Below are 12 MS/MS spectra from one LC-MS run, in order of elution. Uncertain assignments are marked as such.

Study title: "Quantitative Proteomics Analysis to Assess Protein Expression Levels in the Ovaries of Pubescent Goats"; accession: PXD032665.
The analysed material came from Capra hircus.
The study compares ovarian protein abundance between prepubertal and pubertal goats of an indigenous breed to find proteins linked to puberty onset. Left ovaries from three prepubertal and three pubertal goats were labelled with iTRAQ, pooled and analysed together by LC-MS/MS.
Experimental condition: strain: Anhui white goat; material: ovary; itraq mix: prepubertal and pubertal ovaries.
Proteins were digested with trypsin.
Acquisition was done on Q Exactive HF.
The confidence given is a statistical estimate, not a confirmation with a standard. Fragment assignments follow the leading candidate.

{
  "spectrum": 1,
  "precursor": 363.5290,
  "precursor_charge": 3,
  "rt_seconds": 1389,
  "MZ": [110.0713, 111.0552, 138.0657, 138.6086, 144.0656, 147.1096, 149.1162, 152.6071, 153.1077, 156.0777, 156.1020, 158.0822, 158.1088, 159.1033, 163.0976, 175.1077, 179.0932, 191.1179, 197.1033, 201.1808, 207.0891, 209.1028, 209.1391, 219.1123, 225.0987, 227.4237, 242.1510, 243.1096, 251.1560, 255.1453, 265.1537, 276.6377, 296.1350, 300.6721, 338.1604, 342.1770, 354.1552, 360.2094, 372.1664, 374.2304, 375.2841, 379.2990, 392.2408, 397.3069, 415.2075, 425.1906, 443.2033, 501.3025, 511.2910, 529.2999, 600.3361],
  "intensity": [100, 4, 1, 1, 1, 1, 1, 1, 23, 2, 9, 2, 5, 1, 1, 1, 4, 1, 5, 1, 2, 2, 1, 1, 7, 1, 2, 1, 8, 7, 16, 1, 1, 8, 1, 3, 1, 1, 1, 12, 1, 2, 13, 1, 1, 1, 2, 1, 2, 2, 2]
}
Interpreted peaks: {"y2 +HV": 255.1453, "y3 +S": 342.1770, "b1 +[iTRAQ8plex]-S": 392.2408, "b2 +H": 529.2999, "b2++": 265.1537, "b3 +A": 600.3361, "b3++": 300.6721, "b2-H2O": 511.2910, "a2": 501.3025, "int. AF-CO": 191.1179, "int. SH-CO": 197.1033, "int. HA": 209.1028, "int. AF": 219.1123, "int. SH": 225.0987, "int. FSH-H2O": 354.1552, "int. FSH": 372.1664, "int. HAFS": 443.2033, "imm H": 110.0713}
Call: [iTRAQ8plex]-SHAFSHV [fairly high, 85%]
Mods: an iTRAQ 8-plex tag on the N-terminus
Error: -6.0 ppm

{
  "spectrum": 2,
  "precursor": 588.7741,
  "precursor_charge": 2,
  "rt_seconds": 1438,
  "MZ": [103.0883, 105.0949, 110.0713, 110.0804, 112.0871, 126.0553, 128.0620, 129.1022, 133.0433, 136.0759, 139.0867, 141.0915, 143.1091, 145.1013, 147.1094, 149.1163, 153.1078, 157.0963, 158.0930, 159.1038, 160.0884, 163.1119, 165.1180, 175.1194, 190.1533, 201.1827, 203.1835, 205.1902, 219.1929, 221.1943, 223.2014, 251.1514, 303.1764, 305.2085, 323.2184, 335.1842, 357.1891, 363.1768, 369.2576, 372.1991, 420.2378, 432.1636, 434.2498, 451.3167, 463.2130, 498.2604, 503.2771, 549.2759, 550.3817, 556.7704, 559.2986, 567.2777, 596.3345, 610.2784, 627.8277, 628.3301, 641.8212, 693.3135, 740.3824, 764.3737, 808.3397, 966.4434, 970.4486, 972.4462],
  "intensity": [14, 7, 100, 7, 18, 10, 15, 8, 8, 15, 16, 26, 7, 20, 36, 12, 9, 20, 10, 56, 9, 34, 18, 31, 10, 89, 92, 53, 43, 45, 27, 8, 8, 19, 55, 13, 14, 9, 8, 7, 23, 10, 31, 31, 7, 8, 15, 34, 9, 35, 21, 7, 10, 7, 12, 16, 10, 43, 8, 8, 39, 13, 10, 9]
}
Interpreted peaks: {"y1 +R": 175.1194, "y3 +AG": 303.1764, "y4 +C[Carbamidomethyl]": 463.2130, "y5 +F": 610.2784, "b1 +[iTRAQ8plex]-D": 420.2378, "b2 +M[Oxidation]": 567.2777, "y1-NH3": 158.0930, "y6-CH4SO": 693.3135, "b2-CH4SO": 503.2771, "imm R-NH3": 112.0871, "imm C(cam)": 133.0433}
Call: [iTRAQ8plex]-DM[Oxidation]FC[Carbamidomethyl]AGR [fairly high, 90%]
Mods: an iTRAQ 8-plex tag on the N-terminus, oxidation on M2 and carbamidomethylation on C4
Error: -2.9 ppm

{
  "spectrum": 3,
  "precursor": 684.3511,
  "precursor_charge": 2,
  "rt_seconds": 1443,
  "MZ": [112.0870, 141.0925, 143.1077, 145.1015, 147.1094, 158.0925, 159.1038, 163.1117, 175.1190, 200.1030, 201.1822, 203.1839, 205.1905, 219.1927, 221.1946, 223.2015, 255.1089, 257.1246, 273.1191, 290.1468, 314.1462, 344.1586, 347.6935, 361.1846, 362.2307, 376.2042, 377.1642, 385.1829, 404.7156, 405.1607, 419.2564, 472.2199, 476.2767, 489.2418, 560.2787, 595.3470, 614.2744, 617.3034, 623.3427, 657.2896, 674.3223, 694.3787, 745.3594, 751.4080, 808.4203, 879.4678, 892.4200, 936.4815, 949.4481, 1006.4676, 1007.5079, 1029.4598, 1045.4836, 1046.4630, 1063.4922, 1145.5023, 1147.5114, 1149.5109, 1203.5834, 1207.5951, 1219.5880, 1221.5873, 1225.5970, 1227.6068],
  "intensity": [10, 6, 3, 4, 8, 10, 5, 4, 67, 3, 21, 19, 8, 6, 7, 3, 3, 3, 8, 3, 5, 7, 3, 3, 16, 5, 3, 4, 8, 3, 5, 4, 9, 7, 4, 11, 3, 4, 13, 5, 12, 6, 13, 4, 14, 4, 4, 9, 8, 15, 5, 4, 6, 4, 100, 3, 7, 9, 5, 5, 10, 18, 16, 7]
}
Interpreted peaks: {"y1 +R": 175.1190, "y2 +D": 290.1468, "y3 +A": 361.1846, "y5 +GA": 489.2418, "y6 +A": 560.2787, "y7 +G": 617.3034, "y8 +G": 674.3223, "y9 +A": 745.3594, "y10 +F": 892.4200, "y11 +G": 949.4481, "y12 +G": 1006.4676, "b1 +[iTRAQ8plex]-G": 362.2307, "b2 +G": 419.2564, "b3 +G": 476.2767, "b4 +F": 623.3427, "b5 +A": 694.3787, "b6 +G": 751.4080, "b7 +G": 808.4203, "b8 +A": 879.4678, "b9 +G": 936.4815, "b10 +A": 1007.5079, "y1-NH3": 158.0925, "y2-NH3": 273.1191, "y3-NH3": 344.1586, "y5-NH3": 472.2199, "y8-NH3": 657.2896, "a4": 595.3470, "int. AGA": 200.1030, "int. AGGA": 257.1246, "imm R-NH3": 112.0870}
Call: [iTRAQ8plex]-GGGFAGGAGAADR [high, 99%]
Mods: an iTRAQ 8-plex tag on the N-terminus
Error: -1.4 ppm

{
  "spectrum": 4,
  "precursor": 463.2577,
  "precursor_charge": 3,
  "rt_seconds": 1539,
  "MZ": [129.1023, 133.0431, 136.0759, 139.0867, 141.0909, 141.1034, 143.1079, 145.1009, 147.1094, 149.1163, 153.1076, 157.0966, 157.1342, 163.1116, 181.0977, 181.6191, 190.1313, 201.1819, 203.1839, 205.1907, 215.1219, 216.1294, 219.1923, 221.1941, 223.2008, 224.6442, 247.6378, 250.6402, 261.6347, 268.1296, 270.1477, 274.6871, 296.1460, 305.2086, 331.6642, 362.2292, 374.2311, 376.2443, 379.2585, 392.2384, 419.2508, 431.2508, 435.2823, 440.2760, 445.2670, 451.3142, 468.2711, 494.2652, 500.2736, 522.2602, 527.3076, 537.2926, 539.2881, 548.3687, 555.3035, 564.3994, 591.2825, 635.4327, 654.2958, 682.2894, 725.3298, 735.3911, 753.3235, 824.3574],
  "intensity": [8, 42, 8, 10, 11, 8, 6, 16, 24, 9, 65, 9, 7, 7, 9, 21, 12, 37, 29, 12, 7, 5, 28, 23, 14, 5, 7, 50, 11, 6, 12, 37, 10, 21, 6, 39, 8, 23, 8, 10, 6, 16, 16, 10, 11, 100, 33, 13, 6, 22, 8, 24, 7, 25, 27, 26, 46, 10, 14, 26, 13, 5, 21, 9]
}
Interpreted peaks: {"y1 +K[iTRAQ8plex]": 451.3142, "y2 +L": 564.3994, "y3 +A": 635.4327, "b1 +[iTRAQ8plex]-G": 362.2292, "b2 +C[Carbamidomethyl]": 522.2602, "b3 +C[Carbamidomethyl]": 682.2894, "b4 +A": 753.3235, "b5 +A": 824.3574, "a2": 494.2652, "a3": 654.2958, "a4": 725.3298, "imm C(cam)": 133.0431, "tag ion": 305.2086}
Call: [iTRAQ8plex]-GC[Carbamidomethyl]C[Carbamidomethyl]AALK[iTRAQ8plex] [high, 99%]
Mods: an iTRAQ 8-plex tag on the N-terminus, carbamidomethylation on C2, carbamidomethylation on C3 and an iTRAQ 8-plex tag on K7
Error: -4.3 ppm

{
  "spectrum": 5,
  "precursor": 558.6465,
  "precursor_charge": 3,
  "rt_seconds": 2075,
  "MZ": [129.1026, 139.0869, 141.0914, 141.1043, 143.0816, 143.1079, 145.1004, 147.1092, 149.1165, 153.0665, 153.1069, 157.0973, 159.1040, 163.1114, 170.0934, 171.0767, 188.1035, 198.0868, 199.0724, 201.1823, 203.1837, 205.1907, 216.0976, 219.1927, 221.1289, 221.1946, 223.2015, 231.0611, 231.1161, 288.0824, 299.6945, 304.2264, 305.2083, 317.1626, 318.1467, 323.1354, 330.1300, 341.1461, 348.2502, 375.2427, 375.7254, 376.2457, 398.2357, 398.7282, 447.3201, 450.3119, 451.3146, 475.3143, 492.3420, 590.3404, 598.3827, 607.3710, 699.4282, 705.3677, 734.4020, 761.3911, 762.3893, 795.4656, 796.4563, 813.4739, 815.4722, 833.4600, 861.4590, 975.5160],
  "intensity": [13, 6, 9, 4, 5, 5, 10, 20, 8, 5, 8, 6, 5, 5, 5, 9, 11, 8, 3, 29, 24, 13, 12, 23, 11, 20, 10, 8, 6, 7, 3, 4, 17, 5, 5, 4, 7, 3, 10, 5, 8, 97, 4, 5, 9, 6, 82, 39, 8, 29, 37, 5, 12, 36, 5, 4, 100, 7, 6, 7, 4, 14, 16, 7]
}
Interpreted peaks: {"y1 +K[iTRAQ8plex]": 451.3146, "y2 +F": 598.3827, "y2++": 299.6945, "y3 +T": 699.4282, "y4 +N": 813.4739, "b1 +[iTRAQ8plex]-A": 376.2457, "b2 +V": 475.3143, "b3 +D": 590.3404, "b4 +D": 705.3677, "b5 +G": 762.3893, "b6 +V": 861.4590, "y4-H2O": 795.4656, "y4-H2O++": 398.2357, "y4-NH3++": 398.7282, "a1": 348.2502, "a2": 447.3201, "a6": 833.4600, "int. GV-CO": 129.1026, "int. GV": 157.0973, "int. NT-CO": 188.1035, "int. NT-H2O": 198.0868, "int. NT": 216.0976, "int. DD": 231.0611, "int. DDG": 288.0824, "int. VDD": 330.1300, "tag ion": 305.2083}
Call: [iTRAQ8plex]-AVDDGVNTFK[iTRAQ8plex] [high, 99%]
Mods: an iTRAQ 8-plex tag on the N-terminus and an iTRAQ 8-plex tag on K10
Error: -4.1 ppm

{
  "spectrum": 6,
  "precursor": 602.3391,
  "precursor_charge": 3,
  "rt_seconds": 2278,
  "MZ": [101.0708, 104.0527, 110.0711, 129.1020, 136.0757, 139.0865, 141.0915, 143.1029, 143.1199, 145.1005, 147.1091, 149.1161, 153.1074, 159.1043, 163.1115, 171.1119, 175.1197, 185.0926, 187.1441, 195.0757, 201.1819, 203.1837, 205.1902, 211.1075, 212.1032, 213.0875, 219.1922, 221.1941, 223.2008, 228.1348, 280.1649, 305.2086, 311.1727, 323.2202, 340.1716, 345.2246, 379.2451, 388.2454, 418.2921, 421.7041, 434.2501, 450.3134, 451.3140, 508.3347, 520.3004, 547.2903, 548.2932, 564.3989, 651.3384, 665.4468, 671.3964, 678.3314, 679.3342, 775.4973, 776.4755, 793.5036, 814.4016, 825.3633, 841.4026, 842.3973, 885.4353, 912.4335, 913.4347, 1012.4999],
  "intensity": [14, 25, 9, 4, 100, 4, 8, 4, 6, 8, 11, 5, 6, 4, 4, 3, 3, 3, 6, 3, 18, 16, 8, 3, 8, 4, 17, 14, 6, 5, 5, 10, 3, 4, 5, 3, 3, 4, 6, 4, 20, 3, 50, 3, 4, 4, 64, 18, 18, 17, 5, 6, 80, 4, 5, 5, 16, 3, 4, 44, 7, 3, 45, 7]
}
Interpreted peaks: {"y1 +K[iTRAQ8plex]": 451.3140, "y2 +L": 564.3989, "y3 +T": 665.4468, "y4 +Q": 793.5036, "b1 +[iTRAQ8plex]-E": 434.2501, "b2 +N": 548.2932, "b3 +M": 679.3342, "b4 +Y": 842.3973, "b5 +A": 913.4347, "b6 +V": 1012.4999, "y4-H2O": 775.4973, "y4-NH3": 776.4755, "b4-NH3": 825.3633, "a2": 520.3004, "a3": 651.3384, "a4": 814.4016, "a5": 885.4353, "int. AV": 171.1119, "int. VQ": 228.1348, "imm Q": 101.0708, "imm M": 104.0527, "imm Y": 136.0757, "tag ion": 305.2086}
Call: [iTRAQ8plex]-ENMYAVQTLK[iTRAQ8plex] [high, 99%]
Mods: an iTRAQ 8-plex tag on the N-terminus and an iTRAQ 8-plex tag on K10
Error: -3.3 ppm

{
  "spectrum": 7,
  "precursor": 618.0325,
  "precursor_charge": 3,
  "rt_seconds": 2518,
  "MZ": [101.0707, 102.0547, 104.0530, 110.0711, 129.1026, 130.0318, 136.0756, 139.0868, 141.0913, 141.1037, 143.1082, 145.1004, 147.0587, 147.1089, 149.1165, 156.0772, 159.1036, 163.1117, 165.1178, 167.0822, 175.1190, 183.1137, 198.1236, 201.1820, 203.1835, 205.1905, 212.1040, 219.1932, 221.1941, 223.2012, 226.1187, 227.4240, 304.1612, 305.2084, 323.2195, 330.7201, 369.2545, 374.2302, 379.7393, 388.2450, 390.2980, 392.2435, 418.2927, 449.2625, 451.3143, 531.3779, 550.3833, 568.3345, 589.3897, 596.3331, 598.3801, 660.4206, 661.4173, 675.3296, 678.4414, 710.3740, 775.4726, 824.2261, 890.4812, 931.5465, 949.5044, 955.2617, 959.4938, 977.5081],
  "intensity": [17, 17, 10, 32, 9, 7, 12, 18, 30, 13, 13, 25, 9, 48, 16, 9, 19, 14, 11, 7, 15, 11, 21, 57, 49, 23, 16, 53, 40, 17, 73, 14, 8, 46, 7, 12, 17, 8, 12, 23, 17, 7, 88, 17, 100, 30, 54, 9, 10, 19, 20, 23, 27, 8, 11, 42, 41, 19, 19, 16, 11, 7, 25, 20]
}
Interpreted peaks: {"y1 +R": 175.1190, "y2 +E": 304.1612, "y5 +LEE": 675.3296, "b1++ +[iTRAQ8plex]-K[iTRAQ8plex]": 369.2545, "b5++": 589.3897, "imm E": 102.0547}
Call: [iTRAQ8plex]-K[iTRAQ8plex]VILDLEEER [low, 55%]

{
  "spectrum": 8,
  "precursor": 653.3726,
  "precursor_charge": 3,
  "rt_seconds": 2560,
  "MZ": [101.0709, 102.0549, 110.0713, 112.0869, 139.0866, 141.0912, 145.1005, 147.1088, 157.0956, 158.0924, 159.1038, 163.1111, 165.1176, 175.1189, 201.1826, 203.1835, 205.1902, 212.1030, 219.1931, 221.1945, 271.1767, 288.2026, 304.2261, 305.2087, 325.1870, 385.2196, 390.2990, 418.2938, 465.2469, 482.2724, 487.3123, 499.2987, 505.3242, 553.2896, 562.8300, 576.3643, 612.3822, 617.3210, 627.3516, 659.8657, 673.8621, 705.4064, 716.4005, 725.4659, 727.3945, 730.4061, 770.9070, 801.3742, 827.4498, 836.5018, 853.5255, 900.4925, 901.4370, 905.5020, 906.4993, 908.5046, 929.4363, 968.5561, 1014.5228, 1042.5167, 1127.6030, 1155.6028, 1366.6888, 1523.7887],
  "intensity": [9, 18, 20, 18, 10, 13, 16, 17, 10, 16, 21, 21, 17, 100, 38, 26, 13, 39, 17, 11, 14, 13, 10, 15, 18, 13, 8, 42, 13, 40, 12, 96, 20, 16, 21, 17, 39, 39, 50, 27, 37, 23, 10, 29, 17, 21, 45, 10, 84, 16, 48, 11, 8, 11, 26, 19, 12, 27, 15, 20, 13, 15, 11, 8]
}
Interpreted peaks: {"y1 +R": 175.1189, "y2 +L": 288.2026, "y4 +PN": 499.2987, "y5 +L": 612.3822, "y6 +L": 725.4659, "y7 +Q": 853.5255, "y8 +D": 968.5561, "y9++ +R": 562.8300, "y10++ +E": 627.3516, "y12++ +AE": 727.3945, "y13++ +S": 770.9070, "b1 +[iTRAQ8plex]-L": 418.2938, "b2 +S": 505.3242, "b3 +A": 576.3643, "b4 +E": 705.4064, "b7++ +ERD": 553.2896, "b8++ +Q": 617.3210, "b9++ +L": 673.8621, "b10++ +L": 730.4061, "y1-NH3": 158.0924, "y2-NH3": 271.1767, "y3-NH3": 385.2196, "y4-NH3": 482.2724, "y7-NH3": 836.5018, "y13-NH3": 1523.7887, "b2-H2O": 487.3123, "a1": 390.2990, "int. PN": 212.1030, "int. LPN": 325.1870, "imm Q": 101.0709, "imm E": 102.0549, "imm R-NH3": 112.0869}
Call: [iTRAQ8plex]-LSAEERDQLLPNLR [high, 99%]
Mods: an iTRAQ 8-plex tag on the N-terminus
Error: +3.1 ppm

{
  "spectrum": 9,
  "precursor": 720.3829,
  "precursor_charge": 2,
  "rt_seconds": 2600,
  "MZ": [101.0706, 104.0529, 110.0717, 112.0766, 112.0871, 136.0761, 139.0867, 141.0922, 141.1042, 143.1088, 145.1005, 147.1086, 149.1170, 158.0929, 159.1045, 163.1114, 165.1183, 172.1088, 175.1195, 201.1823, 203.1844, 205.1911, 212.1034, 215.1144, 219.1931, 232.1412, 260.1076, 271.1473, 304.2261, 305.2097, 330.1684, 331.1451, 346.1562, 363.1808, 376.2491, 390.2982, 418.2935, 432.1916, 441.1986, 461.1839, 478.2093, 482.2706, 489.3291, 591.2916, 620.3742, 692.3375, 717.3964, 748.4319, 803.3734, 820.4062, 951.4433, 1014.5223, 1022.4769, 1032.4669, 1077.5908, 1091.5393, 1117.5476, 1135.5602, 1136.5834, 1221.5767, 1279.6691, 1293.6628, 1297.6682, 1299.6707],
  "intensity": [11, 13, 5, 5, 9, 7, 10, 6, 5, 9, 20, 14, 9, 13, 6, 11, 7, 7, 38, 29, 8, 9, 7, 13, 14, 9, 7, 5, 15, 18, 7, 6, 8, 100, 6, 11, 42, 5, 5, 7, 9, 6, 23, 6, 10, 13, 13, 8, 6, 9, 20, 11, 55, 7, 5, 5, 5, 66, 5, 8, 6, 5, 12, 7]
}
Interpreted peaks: {"y1 +R": 175.1195, "y2 +G": 232.1412, "y3 +M": 363.1808, "y4 +D": 478.2093, "y5 +L": 591.2916, "y6 +T": 692.3375, "y7 +Q": 820.4062, "y8 +M": 951.4433, "y9 +A": 1022.4769, "b1 +[iTRAQ8plex]-I": 418.2935, "b2 +A": 489.3291, "b3 +M": 620.3742, "b4 +Q": 748.4319, "b7 +TLD": 1077.5908, "y1-NH3": 158.0929, "y2-NH3": 215.1144, "y3-NH3": 346.1562, "y4-NH3": 461.1839, "y7-NH3": 803.3734, "a1": 390.2982, "int. MQ": 260.1076, "int. TLD": 330.1684, "int. AMQ": 331.1451, "int. AMQT": 432.1916, "imm Q": 101.0706, "imm M": 104.0529, "imm R-NH3": 112.0871}
Call: [iTRAQ8plex]-IAMQTLDMGR [high, 99%]
Mods: an iTRAQ 8-plex tag on the N-terminus
Error: -4.6 ppm

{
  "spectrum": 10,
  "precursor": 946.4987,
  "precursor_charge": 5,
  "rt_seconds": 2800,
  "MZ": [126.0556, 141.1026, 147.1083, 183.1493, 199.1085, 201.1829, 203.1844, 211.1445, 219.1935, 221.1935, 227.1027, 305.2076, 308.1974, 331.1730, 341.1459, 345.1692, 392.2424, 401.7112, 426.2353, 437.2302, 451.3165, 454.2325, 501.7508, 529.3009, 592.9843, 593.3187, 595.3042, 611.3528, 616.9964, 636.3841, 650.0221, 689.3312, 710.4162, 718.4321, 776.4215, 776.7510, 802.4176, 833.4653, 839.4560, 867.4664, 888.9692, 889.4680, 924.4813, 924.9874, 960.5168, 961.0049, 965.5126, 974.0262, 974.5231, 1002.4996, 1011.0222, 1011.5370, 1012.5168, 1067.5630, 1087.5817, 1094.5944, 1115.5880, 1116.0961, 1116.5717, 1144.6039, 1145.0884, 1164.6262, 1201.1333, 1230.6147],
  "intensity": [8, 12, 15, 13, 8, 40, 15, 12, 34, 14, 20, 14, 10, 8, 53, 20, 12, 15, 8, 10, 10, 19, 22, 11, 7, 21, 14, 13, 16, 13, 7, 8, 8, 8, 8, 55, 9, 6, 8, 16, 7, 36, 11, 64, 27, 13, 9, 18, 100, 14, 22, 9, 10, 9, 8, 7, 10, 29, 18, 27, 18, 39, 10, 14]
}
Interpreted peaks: {"y1 +K[iTRAQ8plex]": 451.3165, "y2 +C[Carbamidomethyl]": 611.3528, "y3 +V": 710.4162, "y4 +E": 839.4560, "y5++ +K[iTRAQ8plex]": 636.3841, "y9++": 867.4664, "y11++ +AD": 960.5168, "y12++ +T": 1011.0222, "y13++ +L": 1067.5630, "y14++ +P": 1116.0961, "y15++ +P": 1164.6262, "y15+++": 776.7510, "b1 +[iTRAQ8plex]-S": 392.2424, "b2 +H": 529.3009, "b3 +C[Carbamidomethyl]": 689.3312, "b3++": 345.1692, "b4 +I": 802.4176, "b4++": 401.7112, "b5++ +A": 437.2302, "b6 +E": 1002.4996, "b6++": 501.7508, "b7 +I": 1115.5880, "b8 +D": 1230.6147, "b10++ +K[iTRAQ8plex]D": 889.4680, "b10+++": 593.3187, "b11++ +A": 924.9874, "b11+++": 616.9964, "b12++ +V": 974.5231, "b12+++": 650.0221, "b14++ +PE": 1087.5817, "b15++ +N": 1144.6039, "b16++ +L": 1201.1333, "b12-H2O++": 965.5126, "int. LP-CO": 183.1493, "int. PE-CO": 199.1085, "int. LP": 211.1445, "int. PE": 227.1027, "int. LPP": 308.1974, "int. PEN": 341.1459, "int. PENL": 454.2325, "int. PPLTAD": 595.3042}
Call: [iTRAQ8plex]-SHC[Carbamidomethyl]IAEIDK[iTRAQ8plex]DAVPENLPPLTADFAEDK[iTRAQ8plex]EVC[Carbamidomethyl]K[iTRAQ8plex] [high, 99%]
Mods: an iTRAQ 8-plex tag on the N-terminus, carbamidomethylation on C3, an iTRAQ 8-plex tag on K9, an iTRAQ 8-plex tag on K27, carbamidomethylation on C30 and an iTRAQ 8-plex tag on K31
Error: -6.1 ppm

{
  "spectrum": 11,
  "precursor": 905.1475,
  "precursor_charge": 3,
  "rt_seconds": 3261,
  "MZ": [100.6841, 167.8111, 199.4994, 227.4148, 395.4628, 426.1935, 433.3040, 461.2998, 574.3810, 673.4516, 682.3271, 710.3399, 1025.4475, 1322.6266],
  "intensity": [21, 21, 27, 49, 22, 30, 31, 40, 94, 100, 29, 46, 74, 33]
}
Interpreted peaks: {"y5": 682.3271, "y8 +PMD": 1025.4475, "y11 +PTV": 1322.6266, "y12++ +P": 710.3399, "b2 +[iTRAQ8plex]-GV": 461.2998, "b3 +I": 574.3810, "b4 +V": 673.4516, "a2": 433.3040, "int. PAQE": 426.1935}
Call: [iTRAQ8plex]-GVIVPAQEVPPPTVPMDYSWAR [fairly high, 90%]
Mods: an iTRAQ 8-plex tag on the N-terminus
Error: -1.7 ppm

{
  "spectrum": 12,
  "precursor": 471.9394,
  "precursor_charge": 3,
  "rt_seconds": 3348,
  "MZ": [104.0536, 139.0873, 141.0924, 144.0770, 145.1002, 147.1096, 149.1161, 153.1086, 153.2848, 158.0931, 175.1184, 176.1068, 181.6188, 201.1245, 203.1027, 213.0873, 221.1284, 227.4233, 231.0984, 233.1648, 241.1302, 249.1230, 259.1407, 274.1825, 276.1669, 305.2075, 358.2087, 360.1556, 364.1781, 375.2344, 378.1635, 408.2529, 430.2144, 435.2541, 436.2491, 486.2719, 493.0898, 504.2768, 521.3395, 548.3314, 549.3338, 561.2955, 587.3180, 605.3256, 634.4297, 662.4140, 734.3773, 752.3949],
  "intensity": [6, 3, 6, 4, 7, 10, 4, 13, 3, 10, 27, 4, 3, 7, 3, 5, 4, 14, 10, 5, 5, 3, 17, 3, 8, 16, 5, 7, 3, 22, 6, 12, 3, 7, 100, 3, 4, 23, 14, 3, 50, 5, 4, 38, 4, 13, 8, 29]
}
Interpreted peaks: {"y1 +R": 175.1184, "y2 +T": 276.1669, "y3 +V": 375.2344, "y4 +E": 504.2768, "y5 +T": 605.3256, "y6 +F": 752.3949, "b1 +[iTRAQ8plex]-M": 436.2491, "b2 +L": 549.3338, "b3 +L": 662.4140, "y1-NH3": 158.0931, "y2-NH3": 259.1407, "y3-NH3": 358.2087, "y4-H2O": 486.2719, "y5-H2O": 587.3180, "y6-H2O": 734.3773, "a1": 408.2529, "a2": 521.3395, "a3": 634.4297, "int. VT": 201.1245, "int. TE-CO": 203.1027, "int. TE-H2O": 213.0873, "int. FT-CO": 221.1284, "int. TE": 231.0984, "int. FT": 249.1230, "int. FTE-H2O": 360.1556, "int. FTE": 378.1635, "imm M": 104.0536}
Call: [iTRAQ8plex]-MLLFTEVTR [high, 99%]
Mods: an iTRAQ 8-plex tag on the N-terminus
Error: -2.9 ppm